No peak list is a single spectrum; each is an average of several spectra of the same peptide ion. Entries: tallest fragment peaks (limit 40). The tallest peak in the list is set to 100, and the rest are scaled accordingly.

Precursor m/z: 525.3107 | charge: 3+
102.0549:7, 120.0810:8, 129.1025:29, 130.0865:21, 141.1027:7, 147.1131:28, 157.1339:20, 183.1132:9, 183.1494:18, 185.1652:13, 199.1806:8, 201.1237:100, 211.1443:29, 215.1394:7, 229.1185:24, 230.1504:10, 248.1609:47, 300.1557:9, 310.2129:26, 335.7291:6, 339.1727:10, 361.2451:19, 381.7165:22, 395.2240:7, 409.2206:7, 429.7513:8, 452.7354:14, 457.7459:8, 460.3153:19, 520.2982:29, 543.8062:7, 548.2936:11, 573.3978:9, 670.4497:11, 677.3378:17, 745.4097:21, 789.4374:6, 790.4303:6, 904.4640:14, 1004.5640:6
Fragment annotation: 102.05: imm. E, 129.10: y1-H2O, 130.09: y1-NH3, 147.11: y1, 230.15: y2-H2O, 248.16: y2, 310.21: int. PLV, 335.73: y6^2+, 361.25: y3, 460.32: y4, 573.40: y5, 670.45: y6, 790.43: b7
Potential peptides: {"DLALIEINPLVITK, carrying a sodium ion in place of a proton (+21.982 Da) at an undetermined site": 0.99}

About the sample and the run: Organism(s): Escherichia coli. Fragmentation method: HCD.